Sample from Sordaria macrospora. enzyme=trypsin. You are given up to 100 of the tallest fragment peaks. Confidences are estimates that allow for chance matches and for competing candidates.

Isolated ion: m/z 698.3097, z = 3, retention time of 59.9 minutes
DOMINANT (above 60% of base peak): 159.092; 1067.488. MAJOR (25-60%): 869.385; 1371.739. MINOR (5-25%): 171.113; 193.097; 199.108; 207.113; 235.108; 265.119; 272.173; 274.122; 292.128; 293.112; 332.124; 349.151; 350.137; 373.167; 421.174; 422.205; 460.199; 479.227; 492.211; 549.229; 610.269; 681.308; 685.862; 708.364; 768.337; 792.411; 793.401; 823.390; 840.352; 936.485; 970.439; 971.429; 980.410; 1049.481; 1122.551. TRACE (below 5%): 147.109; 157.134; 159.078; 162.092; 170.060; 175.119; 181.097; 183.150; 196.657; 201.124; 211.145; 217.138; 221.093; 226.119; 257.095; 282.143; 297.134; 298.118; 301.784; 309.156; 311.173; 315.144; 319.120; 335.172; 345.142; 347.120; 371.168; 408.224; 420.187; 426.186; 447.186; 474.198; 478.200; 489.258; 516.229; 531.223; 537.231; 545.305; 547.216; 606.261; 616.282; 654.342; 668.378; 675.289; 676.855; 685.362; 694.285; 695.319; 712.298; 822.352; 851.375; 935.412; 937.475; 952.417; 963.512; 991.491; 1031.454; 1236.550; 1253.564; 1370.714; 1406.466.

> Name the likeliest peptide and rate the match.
{"FSDAAGYQWPTTSAMGSGMK": 0.99}

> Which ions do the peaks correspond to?
159.078 (int. SA), 159.092 (Imm-W), 171.113 (int. PT-CO), 181.097 (int. PT-H2O), 193.097 (int. GY-CO), 199.108 (int. PT), 207.113 (a(2)), 221.093 (int. GY), 235.108 (b(2)), 292.128 (int. YQ), 315.144 (int. QW), 332.124 (b(3)-H2O), 335.172 (y(3)), 345.142 (int. SDAA), 349.151 (int. GYQ), 350.137 (b(3)), 420.187 (int. AGYQ), 421.174 (b(4)), 422.205 (y(4)), 426.186 (y(9)-H2O(2+)), 474.198 (b(5)-H2O), 479.227 (y(5)), 492.211 (b(5)), 531.223 (b(6)-H2O), 549.229 (b(6)), 610.269 (y(6)), 681.308 (y(7)), 694.285 (b(7)-H2O), 712.298 (b(7)), 768.337 (y(8)), 822.352 (b(8)-H2O), 840.352 (b(8)), 851.375 (y(9)-H2O), 869.385 (y(9)), 952.417 (y(10)-H2O), 970.439 (y(10)), 1049.481 (y(11)-H2O), 1067.488 (y(11)), 1236.550 (y(12)-NH3), 1253.564 (y(12))

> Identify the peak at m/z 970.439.
m/z 970.439 is labelled y(10), which refers to the last 10 residues (TTSAMGSGMK), charge 1+.

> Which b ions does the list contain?
b2, b3, b4, b5, b6, b7 and b8.